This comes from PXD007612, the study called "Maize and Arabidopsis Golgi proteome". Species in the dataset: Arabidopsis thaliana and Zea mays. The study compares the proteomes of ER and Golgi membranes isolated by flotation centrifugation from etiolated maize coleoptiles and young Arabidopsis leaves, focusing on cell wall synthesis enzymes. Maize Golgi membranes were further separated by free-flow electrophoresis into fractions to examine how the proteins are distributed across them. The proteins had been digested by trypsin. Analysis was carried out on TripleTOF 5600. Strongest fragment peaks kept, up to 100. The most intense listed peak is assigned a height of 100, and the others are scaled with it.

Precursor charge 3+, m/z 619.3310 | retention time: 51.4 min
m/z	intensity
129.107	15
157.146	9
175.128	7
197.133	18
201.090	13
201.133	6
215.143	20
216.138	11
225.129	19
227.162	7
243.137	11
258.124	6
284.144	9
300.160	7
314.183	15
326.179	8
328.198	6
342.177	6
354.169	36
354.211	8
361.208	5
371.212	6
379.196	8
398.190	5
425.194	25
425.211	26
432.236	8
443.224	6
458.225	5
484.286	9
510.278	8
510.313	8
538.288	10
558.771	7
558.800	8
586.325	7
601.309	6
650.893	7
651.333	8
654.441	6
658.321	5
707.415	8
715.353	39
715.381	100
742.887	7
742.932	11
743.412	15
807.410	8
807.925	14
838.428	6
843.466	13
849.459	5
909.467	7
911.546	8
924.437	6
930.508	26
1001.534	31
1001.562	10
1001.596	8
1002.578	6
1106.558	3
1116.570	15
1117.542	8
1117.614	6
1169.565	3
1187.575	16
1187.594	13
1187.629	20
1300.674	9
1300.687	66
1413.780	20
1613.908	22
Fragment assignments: {"201.09": "internal-EA", "215.14": "a2", "216.14": "internal-SK", "225.13": "b2-H2O", "243.14": "b2", "258.12": "internal-WA", "284.14": "internal-PW", "300.16": "internal-LAD", "354.17": "b3-H2O", "361.21": "y2", "425.21": "b4-H2O", "432.24": "y3", "443.22": "b4", "538.29": "b5-H2O", "558.77": "y9++", "601.31": "y4-NH3", "707.42": "y12++", "715.38": "y5", "742.89": "y13++", "807.41": "y14++", "807.93": "y14++ iso1", "843.47": "y6", "930.51": "y7", "1001.53": "y8", "1116.57": "y9", "1169.57": "y10-H2O", "1187.59": "y10", "1300.67": "y11", "1413.78": "y12", "1613.91": "y14"}
Peptide call: ELEAILADASKPWAWR
Match confidence: 0.99
Could also be: none close
Chemical formula: C86H130N22O24
Calculated mass: 1854.9628 Da
Mass error: +4.5 ppm
Cleavages seen: 12 of 15
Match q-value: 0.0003
Precursor neutral mass: 1854.971 Da